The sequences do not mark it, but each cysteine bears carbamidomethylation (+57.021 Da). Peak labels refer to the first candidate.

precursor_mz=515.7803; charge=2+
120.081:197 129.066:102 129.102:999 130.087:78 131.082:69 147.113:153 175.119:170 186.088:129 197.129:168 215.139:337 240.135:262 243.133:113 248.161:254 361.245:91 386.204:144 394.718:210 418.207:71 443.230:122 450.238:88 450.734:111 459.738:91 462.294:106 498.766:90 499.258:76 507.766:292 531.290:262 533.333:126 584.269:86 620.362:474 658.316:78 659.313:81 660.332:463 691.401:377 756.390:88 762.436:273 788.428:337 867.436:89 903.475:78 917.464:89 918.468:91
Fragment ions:
175.119  y1 +R
418.207  y3 +QD
531.290  y4 +L
660.332  y5 +E
788.428  y6 +K
394.718  y6^2
917.464  y7 +E
243.133  b2 +LE
386.204  y6-NH3^2
450.238  y7-H2O^2
215.139  a2
918.468  y7+i
Likeliest peptide: LEKELQDR - very strong, 99%
PTMs: none
Elemental formula: C43H75N13O16
Monoisotopic mass: 1029.5455 Da
Mass error: +0.6 ppm
Explained intensity: 32%
Bonds covered: 6 of 7
Organism: Dicentrarchus labrax
Order not shown by the fragments: Q6-D7

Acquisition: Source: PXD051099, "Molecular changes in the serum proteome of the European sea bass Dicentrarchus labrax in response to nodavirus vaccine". The sample under study is from Dicentrarchus labrax. The sample: material: blood serum. Proteins were proteolysed with trypsin. Instrument used: Orbitrap Exploris 480.